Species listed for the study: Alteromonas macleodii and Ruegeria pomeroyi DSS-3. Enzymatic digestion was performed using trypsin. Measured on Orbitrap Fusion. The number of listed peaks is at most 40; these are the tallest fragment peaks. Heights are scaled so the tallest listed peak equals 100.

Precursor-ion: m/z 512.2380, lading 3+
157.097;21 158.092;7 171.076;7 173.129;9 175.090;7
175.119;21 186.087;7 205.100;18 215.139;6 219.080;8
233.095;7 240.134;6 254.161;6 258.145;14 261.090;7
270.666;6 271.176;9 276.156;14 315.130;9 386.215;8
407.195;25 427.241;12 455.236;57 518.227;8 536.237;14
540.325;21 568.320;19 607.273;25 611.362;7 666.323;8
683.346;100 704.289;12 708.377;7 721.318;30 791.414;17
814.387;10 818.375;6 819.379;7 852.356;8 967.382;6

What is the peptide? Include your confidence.
RPGSGLDMNAEMEK
Match confidence: confident, 99%

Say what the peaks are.
158.092 int NA-CO; 186.087 int NA; 233.095 int EM-CO; 254.161 b2; 258.145 y2-H2O; 261.090 int EM; 276.156 y2; 315.130 int NAE; 407.195 y3; 427.241 a5; 455.236 b5; 518.227 y4-H2O; 536.237 y4; 540.325 a6; 568.320 b6; 607.273 y5; 666.323 b7-NH3; 683.346 b7; 704.289 y6-NH3; 721.318 y6; 814.387 b8; 852.356 y7; 967.382 y8